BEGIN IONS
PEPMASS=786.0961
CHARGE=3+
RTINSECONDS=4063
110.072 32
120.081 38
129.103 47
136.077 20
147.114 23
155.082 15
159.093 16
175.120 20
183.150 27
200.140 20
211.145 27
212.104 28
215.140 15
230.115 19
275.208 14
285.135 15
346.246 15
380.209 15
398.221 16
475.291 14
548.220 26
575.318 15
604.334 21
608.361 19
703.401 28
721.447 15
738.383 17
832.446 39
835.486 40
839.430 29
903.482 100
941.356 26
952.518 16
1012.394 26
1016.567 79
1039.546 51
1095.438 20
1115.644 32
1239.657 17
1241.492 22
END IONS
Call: HFLPIINPGGASISLTYIASER [99%]
PTMs: none; Elemental formula: C108H170N28O31; Cleavages seen: 12 of 21; Neutral mass: 2355.266 Da
Peak identities: 110.072 H immonium, 120.081 F immonium, 136.077 Y immonium, 175.120 y1, 212.104 internal PGG, 285.135 b2, 380.209 b3-H2O, 398.221 b3, 575.318 y5, 608.361 b5, 721.447 b6, 738.383 y6, 835.486 b7, 839.430 y7, 952.518 y8, 1039.546 y9, 1239.657 y11

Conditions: Proteolysis: trypsin. For these spectra the fragmentation method was HCD.